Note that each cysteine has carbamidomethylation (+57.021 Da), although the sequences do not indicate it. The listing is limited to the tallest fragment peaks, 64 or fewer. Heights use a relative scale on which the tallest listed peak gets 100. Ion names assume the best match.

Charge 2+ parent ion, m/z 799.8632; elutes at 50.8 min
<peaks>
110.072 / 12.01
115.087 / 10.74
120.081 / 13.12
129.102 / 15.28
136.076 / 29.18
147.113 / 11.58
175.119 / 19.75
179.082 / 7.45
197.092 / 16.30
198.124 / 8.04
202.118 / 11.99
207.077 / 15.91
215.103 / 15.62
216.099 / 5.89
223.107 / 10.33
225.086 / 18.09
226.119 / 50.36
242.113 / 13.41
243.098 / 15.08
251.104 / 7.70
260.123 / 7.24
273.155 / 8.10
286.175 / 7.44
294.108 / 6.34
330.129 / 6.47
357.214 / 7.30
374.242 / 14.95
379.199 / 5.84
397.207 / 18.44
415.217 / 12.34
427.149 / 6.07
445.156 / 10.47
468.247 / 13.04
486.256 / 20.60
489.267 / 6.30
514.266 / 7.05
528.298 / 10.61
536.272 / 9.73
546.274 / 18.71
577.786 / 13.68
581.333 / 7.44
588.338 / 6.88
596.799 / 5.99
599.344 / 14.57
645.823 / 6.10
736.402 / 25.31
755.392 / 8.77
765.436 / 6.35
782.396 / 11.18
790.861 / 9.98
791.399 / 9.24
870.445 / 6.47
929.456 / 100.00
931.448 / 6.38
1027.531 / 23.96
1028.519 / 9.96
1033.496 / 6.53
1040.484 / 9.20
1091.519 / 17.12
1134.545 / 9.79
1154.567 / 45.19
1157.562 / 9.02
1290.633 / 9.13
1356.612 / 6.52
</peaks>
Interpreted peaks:
| m/z | ion |
|---|---|
| 129.102 | y1-H2O |
| 147.113 | y1 |
| 215.103 | a2 |
| 225.086 | b2-H2O |
| 243.098 | b2 |
| 330.129 | b3 |
| 357.214 | y4-NH3 |
| 374.242 | y4 |
| 427.149 | b4-H2O |
| 445.156 | b4 |
| 489.267 | y5 |
| 577.786 | y11^2 |
| 588.338 | y6 |
| 790.861 | precursor-H2O^2 |
| 929.456 | y9 |
| 1040.484 | y10-NH3 |
| 1154.567 | y11 |
Candidates, best first:
#1 (+42.01)-EASDPQPEDVDGGLK, probability 0.75

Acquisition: Species: Mus musculus. Conditions of this sample: strain: C57BL/6; material: jejunum enterocytes. The proteins had been digested by trypsin. The method of fragmentation was HCD.